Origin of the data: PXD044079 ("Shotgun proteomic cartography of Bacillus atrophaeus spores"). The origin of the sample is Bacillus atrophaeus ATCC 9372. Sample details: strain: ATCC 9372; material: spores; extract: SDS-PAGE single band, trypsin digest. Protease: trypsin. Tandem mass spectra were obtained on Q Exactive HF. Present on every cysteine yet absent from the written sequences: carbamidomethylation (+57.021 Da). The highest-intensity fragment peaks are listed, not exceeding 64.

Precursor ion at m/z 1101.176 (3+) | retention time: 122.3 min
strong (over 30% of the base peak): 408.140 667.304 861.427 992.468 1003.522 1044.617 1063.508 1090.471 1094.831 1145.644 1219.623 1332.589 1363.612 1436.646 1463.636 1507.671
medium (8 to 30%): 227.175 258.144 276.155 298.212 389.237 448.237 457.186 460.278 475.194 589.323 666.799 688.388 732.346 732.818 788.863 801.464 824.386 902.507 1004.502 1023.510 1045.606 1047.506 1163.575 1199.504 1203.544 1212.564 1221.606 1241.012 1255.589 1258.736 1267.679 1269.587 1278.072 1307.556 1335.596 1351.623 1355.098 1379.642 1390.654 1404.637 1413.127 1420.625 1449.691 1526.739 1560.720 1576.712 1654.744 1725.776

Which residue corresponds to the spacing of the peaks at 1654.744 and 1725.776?
Subtraction gives 71.032, which matches the residue mass of alanine (A) (71.037).

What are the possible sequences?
{"IIAFGDEDNDLEMLAFAGCGVAMENGIDSVK": "99%"}

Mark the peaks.
b2	227.175
b3	298.212
y4	448.237
y8	861.427
y9	992.468
y10	1063.508
b10	1090.471
b11	1203.544
b12	1332.589
y13	1379.642
y14	1436.646
b13	1463.636
y15	1507.671
b14	1576.712
y16	1654.744
y17	1725.776

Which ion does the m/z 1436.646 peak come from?
m/z 1436.646 is identified as y14, representing the last 14 residues (GCGVAMENGIDSVK), charge 1+.